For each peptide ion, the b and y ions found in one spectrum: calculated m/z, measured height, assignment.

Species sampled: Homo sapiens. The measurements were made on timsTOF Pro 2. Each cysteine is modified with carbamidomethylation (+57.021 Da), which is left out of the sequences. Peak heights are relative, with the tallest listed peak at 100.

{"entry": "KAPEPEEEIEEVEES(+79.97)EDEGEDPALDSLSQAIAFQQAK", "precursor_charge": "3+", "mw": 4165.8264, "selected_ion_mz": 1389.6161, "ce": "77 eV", "mz": [200.1394, 218.1499, 311.1714, 346.2085, 403.2320, 426.2347, 474.2671, 523.2875, 576.7746, 621.3355, 641.2959, 652.3301, 692.3726, 755.3514, 760.4094, 781.3727, 805.4567, 844.4543, 876.4938, 901.9678, 903.3719, 910.4153, 994.9998, 1004.5524, 1023.4993, 1059.5211, 1091.5844, 1117.0345, 1152.5419, 1181.5559, 1204.6685, 1240.4734, 1265.0551, 1281.5845, 1291.7004, 1329.5764, 1380.6530, 1381.0604, 1406.7274, 1438.5739, 1443.6318, 1508.1532, 1509.6956, 1519.8115, 1538.6320, 1572.6744, 1590.8486, 1638.7382, 1681.6958, 1687.9014, 1693.7378, 1738.2378, 1758.2590, 1773.7563, 1805.7365, 1847.2905, 1871.3068, 1911.3198, 1934.7791, 1984.3545, 1988.9923], "intensity": [13, 25, 18, 56, 14, 19, 21, 18, 16, 42, 28, 8, 100, 20, 26, 21, 13, 19, 18, 10, 14, 19, 20, 20, 9, 5, 19, 22, 32, 15, 8, 7, 12, 17, 7, 15, 6, 19, 5, 11, 12, 3, 13, 7, 25, 10, 17, 5, 9, 5, 12, 8, 19, 17, 20, 13, 7, 9, 3, 13, 7], "ann": ["b2+", "y2+", "y5++", "y3+", "y7++", "b4+", "y4+", "b5+", "b10++", "y5+", "b11++", "b6+", "y6+", "b13++", "y14++", "b7+", "y7+", "y16++", "y8+", "y17++", "b15++", "b8+", "y19++", "y9+", "b9+", "y20++", "y10+", "y21++", "b10+", "y22++", "y11+", "b21++", "y23++", "b11+", "y12+", "y24++", "b12+", "b24++", "y13+", "b25++", "y26++", "y27++", "b13+", "y14+", "b27++", "y28++", "y15+", "b14+", "b30++", "y16+", "y30++", "b31++", "y31++", "b32++", "b15+", "b33++", "y33++", "b34++", "b16+", "y35++", "y19+"]}

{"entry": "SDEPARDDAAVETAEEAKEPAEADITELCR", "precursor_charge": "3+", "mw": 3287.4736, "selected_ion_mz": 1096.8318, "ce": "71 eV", "mz": [332.1088, 335.1496, 448.2337, 514.7176, 628.7731, 779.3368, 791.4080, 866.4146, 957.3908, 977.4720, 1007.9454, 1028.4280, 1106.5146, 1127.4963, 1274.6045, 1557.6882, 1686.7090], "intensity": [67, 47, 45, 67, 77, 70, 31, 74, 42, 92, 49, 100, 64, 68, 42, 11, 23], "ann": ["b3+", "y2+", "y3+", "b10++", "b12++", "b15++", "y6+", "y15++", "b9+", "y8+", "b19++", "b10+", "y9+", "b11+", "y11+", "b29++", "b16+"]}

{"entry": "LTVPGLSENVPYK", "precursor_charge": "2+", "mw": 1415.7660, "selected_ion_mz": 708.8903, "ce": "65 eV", "mz": [215.1390, 310.1761, 407.2289, 506.2973, 620.3402, 668.3978, 749.3828, 797.4404, 836.4149, 949.4989, 1006.5204, 1103.5731, 1202.6416, 1303.6892], "intensity": [33, 56, 59, 45, 6, 74, 20, 6, 32, 36, 49, 100, 26, 58], "ann": ["b2+", "y2+", "y3+", "y4+", "y5+", "b7+", "y6+", "b8+", "y7+", "y8+", "y9+", "y10+", "y11+", "y12+"]}

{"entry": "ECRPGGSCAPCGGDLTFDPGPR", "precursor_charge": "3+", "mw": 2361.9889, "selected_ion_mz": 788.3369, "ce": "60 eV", "mz": [272.1717, 329.1932, 426.2459, 446.1816, 452.6736, 536.7186, 541.2729, 543.2344, 600.2559, 646.2904, 657.2773, 688.3413, 694.8168, 731.2689, 744.3093, 789.3890, 838.3347, 902.4730, 904.3400, 959.4146, 975.3771, 1017.5000, 1037.4651, 1072.4299, 1074.5215, 1131.5430, 1232.4606, 1289.4819, 1291.5736, 1346.5034, 1388.6263, 1461.5304], "intensity": [11, 6, 100, 11, 20, 10, 23, 8, 4, 13, 6, 9, 25, 15, 13, 15, 12, 13, 6, 18, 26, 9, 11, 2, 4, 9, 9, 8, 9, 4, 16, 7], "ann": ["y2+", "y3+", "y4+", "b3+", "b8++", "b10++", "y5+", "b4+", "b5+", "y12++", "b6+", "y6+", "y13++", "b14++", "b7+", "y7+", "b16++", "y8+", "b8+", "y19++", "b9+", "y9+", "y20++", "b10+", "y10+", "y11+", "b11+", "b12+", "y12+", "b13+", "y13+", "b14+"]}

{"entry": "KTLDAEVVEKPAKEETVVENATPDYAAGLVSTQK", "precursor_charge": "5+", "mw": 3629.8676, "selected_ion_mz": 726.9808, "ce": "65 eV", "mz": [458.2609, 463.2511, 529.2980, 562.3195, 658.3406, 675.4036, 732.4250, 757.4091, 803.4622, 856.4775, 934.5042, 985.5201, 1105.5812, 1113.6150, 1152.5895, 1249.6423, 1281.7048], "intensity": [86, 53, 62, 65, 30, 42, 100, 46, 62, 61, 59, 63, 73, 15, 66, 78, 37], "ann": ["b4+", "y4+", "b5+", "y5+", "b6+", "y6+", "y7+", "b7+", "y8+", "b8+", "b17++", "b9+", "b20++", "b10+", "y11+", "y12+", "b12+"]}

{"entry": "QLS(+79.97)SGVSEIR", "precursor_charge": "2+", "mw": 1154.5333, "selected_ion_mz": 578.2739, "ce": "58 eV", "mz": [175.1190, 242.1499, 288.2030, 409.1483, 417.2456, 504.2776, 603.3461, 660.3675, 747.3995, 914.3979], "intensity": [17, 11, 44, 4, 11, 100, 18, 72, 50, 6], "ann": ["y1+", "b2+", "y2+", "b3+", "y3+", "y4+", "y5+", "y6+", "y7+", "y8+"]}

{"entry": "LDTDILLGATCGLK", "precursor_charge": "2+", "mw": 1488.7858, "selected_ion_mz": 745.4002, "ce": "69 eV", "mz": [229.1183, 260.1969, 317.2183, 330.1660, 445.1929, 477.2490, 558.2770, 578.2966, 649.3338, 671.3610, 706.3552, 784.4451, 819.4393, 841.4666, 912.5037, 932.5234, 1045.6074, 1160.6344, 1261.6820, 1376.7090], "intensity": [35, 6, 17, 10, 33, 18, 16, 24, 10, 8, 100, 2, 40, 1, 3, 46, 6, 3, 1, 3], "ann": ["b2+", "y2+", "y3+", "b3+", "b4+", "y4+", "b5+", "y5+", "y6+", "b6+", "y7+", "b7+", "y8+", "b8+", "b9+", "y9+", "y10+", "y11+", "y12+", "y13+"]}

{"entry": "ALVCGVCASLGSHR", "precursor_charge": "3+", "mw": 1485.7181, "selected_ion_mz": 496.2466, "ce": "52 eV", "mz": [175.1190, 312.1779, 456.2314, 569.3154, 656.3475, 727.3846, 887.4152, 986.4836, 1043.5051], "intensity": [100, 38, 45, 55, 55, 39, 26, 39, 24], "ann": ["y1+", "y2+", "y4+", "y5+", "y6+", "y7+", "y8+", "y9+", "y10+"]}

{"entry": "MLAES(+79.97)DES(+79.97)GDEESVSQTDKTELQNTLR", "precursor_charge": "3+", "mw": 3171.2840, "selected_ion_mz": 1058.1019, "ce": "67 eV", "mz": [175.1190, 245.1318, 288.2030, 316.1689, 316.1797, 389.2507, 445.2115, 503.2936, 551.8144, 609.3279, 612.2099, 631.3522, 659.8517, 723.8810, 727.2368, 744.4363, 767.3970, 816.9312, 856.2794, 860.4472, 873.4789, 924.9685, 974.5266, 989.4898, 1023.2778, 1047.0033, 1075.5140, 1080.2992, 1102.6215, 1159.0132, 1195.3262, 1217.6484, 1223.5345, 1271.4768, 1281.0480, 1318.6962, 1324.3688, 1364.5471, 1429.0685, 1443.0514, 1446.7546, 1453.4114, 1464.5870, 1521.1290, 1533.7867, 1632.8551, 1639.5118, 1719.8872, 1726.5438], "intensity": [9, 65, 33, 55, 15, 55, 28, 55, 35, 21, 14, 53, 33, 33, 24, 100, 48, 26, 12, 48, 76, 14, 90, 18, 6, 13, 37, 3, 17, 19, 12, 9, 33, 13, 14, 8, 9, 13, 16, 5, 8, 7, 17, 20, 18, 8, 9, 7, 6], "ann": ["y1+", "b2+", "y2+", "b3+", "y5++", "y3+", "b4+", "y4+", "y9++", "y10++", "b5+", "y5+", "y11++", "y12++", "b6+", "y6+", "y13++", "y14++", "b7+", "y15++", "y7+", "y16++", "y8+", "y17++", "b8+", "y18++", "y19++", "b9+", "y9+", "y20++", "b10+", "y10+", "y21++", "b22++", "y22++", "y11+", "b11+", "y23++", "y24++", "b25++", "y12+", "b12+", "y25++", "y26++", "y13+", "y14+", "b14+", "y15+", "b15+"]}

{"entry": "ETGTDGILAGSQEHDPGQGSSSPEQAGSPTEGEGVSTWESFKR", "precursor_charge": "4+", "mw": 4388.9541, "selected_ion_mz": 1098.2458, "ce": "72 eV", "mz": [231.0975, 288.1190, 303.2139, 389.1667, 450.2823, 504.1936, 537.3143, 561.2151, 666.3569, 674.2991, 756.3340, 787.3832, 804.8605, 852.4363, 855.4101, 858.4203, 915.4418, 927.4368, 953.4839, 1026.9847, 1040.5160, 1056.4592, 1139.5844, 1140.0323, 1196.6058, 1227.0645, 1233.5363, 1299.0912, 1325.6484, 1363.1205, 1382.6699, 1440.1576, 1511.6609, 1511.7125, 1608.7136, 1665.7351, 1709.8130, 1766.7778], "intensity": [77, 27, 77, 50, 41, 88, 88, 43, 92, 51, 78, 70, 79, 97, 100, 59, 10, 44, 22, 84, 59, 62, 51, 55, 43, 51, 53, 64, 63, 44, 29, 15, 27, 36, 56, 48, 21, 30], "ann": ["b2+", "b3+", "y2+", "b4+", "y3+", "b5+", "y4+", "b6+", "y5+", "b7+", "b15++", "b8+", "b16++", "y6+", "y15++", "b9+", "b10+", "y17++", "y7+", "y19++", "y8+", "b22++", "y9+", "y21++", "y10+", "y23++", "b25++", "y25++", "y11+", "y26++", "y12+", "y28++", "b15+", "y13+", "b16+", "b17+", "y15+", "y34++"]}

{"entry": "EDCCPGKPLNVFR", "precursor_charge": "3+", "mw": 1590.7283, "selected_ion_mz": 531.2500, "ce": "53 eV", "mz": [175.1190, 322.1874, 421.2558, 535.2987, 648.3828, 745.4355, 873.5305, 930.5519, 1027.6047], "intensity": [12, 67, 71, 61, 79, 100, 39, 62, 57], "ann": ["y1+", "y2+", "y3+", "y4+", "y5+", "y6+", "y7+", "y8+", "y9+"]}